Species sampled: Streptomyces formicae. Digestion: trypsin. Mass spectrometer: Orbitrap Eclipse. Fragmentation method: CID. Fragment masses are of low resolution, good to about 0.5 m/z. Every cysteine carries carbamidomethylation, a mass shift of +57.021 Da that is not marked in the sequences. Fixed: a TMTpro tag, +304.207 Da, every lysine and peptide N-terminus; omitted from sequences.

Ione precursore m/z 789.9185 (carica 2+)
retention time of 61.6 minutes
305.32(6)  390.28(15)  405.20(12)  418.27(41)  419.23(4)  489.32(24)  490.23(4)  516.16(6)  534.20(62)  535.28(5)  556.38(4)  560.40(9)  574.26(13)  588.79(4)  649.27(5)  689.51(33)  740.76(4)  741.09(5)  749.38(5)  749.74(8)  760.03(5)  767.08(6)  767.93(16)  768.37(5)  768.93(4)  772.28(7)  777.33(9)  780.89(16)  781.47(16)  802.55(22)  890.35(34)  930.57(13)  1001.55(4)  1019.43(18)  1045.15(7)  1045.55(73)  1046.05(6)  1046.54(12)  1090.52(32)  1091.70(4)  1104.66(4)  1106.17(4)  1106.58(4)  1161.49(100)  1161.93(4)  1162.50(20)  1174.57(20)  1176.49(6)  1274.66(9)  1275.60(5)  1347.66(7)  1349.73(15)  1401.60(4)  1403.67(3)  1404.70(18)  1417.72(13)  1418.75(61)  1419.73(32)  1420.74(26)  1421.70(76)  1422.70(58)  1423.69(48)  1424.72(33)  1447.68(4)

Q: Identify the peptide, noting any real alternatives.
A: IAAEIQDETER
Assignment confidence: very strong

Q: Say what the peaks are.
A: [(405.20, "y3"), (534.20, "y4"), (649.27, "y5"), (777.33, "y6"), (890.35, "y7"), (1019.43, "y8"), (1090.52, "y9"), (1161.49, "y10"), (418.27, "b1"), (489.32, "b2"), (560.40, "b3"), (689.51, "b4"), (802.55, "b5"), (930.57, "b6"), (1045.55, "b7"), (1174.57, "b8"), (1275.60, "b9"), (1404.70, "b10"), (516.16, "y4-H2O"), (1001.55, "y8-H2O"), (390.28, "a1"), (780.89, "prec-H2O 2+"), (419.23, "b1 M+1"), (490.23, "b2 M+1"), (535.28, "y4 M+1"), (1091.70, "y9 M+1")]